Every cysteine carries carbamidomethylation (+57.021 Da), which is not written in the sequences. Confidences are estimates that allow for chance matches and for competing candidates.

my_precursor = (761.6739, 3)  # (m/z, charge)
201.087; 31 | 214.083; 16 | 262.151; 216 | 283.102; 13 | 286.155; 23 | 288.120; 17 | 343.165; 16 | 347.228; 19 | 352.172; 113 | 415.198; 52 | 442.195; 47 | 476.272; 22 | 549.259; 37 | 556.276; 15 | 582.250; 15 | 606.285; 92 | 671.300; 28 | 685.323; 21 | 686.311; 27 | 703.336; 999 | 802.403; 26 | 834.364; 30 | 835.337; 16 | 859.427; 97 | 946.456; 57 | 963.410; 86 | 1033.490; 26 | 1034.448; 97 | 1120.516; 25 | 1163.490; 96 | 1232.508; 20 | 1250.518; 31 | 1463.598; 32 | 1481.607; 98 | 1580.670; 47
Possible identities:
1. KYTYN(deam)YEAESSSGVPGTADSR: 98%
PTMs: deamidation on N5
Elemental formula: C97H143N25O39
Calculated mass: 2281.9975 Da
Mass error: +1.0 ppm
Backbone bonds with an ion: 14 of 20
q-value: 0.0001
Species: Homo sapiens
Observed mass: 2282.000 Da
Assigned peaks: 201.087 -> internal EA, 262.151 -> y2, 288.120 -> internal AES, 343.165 -> y7-H2O++, 352.172 -> y7++, 442.195 -> internal PGTAD, 549.259 -> y5, 556.276 -> b4, 582.250 -> b9++, 606.285 -> y6, 671.300 -> b5, 685.323 -> y7-H2O, 686.311 -> y7-NH3, 703.336 -> y7, 802.403 -> y8, 834.364 -> b6, 859.427 -> y9, 946.456 -> y10, 963.410 -> b7, 1033.490 -> y11, 1034.448 -> b8, 1120.516 -> y12, 1163.490 -> b9, 1232.508 -> b10-H2O, 1250.518 -> b10, 1463.598 -> b13-H2O, 1481.607 -> b13, 1580.670 -> b14

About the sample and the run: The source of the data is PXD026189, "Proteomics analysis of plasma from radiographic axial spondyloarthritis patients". Organism(s): Homo sapiens. The sample: material: depleted plasma; time: baseline; treatment: none (pre-treatment); clinical group: axial spondyloarthritis, responder. Proteins were subjected to digestion with trypsin. The instrument in this experiment was Q Exactive HF.